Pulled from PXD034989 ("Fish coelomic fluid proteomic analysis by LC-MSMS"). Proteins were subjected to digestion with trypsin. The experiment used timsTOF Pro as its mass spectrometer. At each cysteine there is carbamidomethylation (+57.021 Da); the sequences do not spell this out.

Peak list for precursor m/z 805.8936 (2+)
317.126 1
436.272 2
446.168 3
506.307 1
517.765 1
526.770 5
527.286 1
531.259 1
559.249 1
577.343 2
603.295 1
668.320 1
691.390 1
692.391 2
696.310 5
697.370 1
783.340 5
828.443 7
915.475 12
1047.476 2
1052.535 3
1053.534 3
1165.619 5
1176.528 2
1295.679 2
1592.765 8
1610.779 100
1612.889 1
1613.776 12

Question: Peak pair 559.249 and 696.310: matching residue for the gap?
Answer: Observed 137.061, residue mass 137.059, matched to histidine (H).

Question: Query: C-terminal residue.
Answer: Arginine, R.

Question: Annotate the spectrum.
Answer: precursor (1610.779), y8 (915.475), y7 (828.443), b7 (783.340), b6 (696.310), y9^2+ (526.770), y10 (1165.619), b4 (446.168), y9 (1052.535), y5 (577.343), b5 (559.249), a5 (531.259), a6 (668.320), y12^2+ (697.370), y6 (691.390), b3 (317.126), y9-18^2+ (517.765), y4 (506.307)

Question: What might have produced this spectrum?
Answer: GCVELHSHNAAFIR
Match confidence: near certain, 99%

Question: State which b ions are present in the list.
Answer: b3, b4, b5, b6 and b7.

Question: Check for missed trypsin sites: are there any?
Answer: No missed cleavages.

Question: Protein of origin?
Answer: Vitellogenin 5 (A0A8C2DYX8, Cyprinus carpio), residues 970 to 983; the same sequence is also encoded elsewhere (other genes: 13).